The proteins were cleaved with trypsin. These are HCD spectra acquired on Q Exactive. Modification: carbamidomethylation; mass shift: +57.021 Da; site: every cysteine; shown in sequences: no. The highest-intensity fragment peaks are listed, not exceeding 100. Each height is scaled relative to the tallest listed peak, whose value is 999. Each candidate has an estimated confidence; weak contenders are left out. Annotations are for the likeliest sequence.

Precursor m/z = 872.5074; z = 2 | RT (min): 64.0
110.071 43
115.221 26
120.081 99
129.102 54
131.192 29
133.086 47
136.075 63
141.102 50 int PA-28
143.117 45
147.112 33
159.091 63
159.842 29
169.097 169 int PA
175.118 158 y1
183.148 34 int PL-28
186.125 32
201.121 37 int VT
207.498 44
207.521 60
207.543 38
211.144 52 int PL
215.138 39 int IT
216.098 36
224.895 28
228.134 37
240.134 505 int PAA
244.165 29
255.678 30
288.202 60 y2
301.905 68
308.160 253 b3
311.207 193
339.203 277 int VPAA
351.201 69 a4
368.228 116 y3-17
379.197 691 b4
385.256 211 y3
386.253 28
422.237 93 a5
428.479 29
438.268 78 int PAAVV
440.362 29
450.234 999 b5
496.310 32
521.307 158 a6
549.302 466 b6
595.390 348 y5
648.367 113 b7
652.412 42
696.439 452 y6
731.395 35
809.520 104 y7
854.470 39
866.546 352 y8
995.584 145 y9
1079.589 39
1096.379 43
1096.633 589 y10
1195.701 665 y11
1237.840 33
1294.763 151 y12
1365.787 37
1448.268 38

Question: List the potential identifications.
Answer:
  [Gln->pyro-Glu]-QVPAAVVTEGITPLPIR 0.99

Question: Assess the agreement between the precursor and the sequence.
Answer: The expected m/z is 872.5038, making the error +4.1 ppm.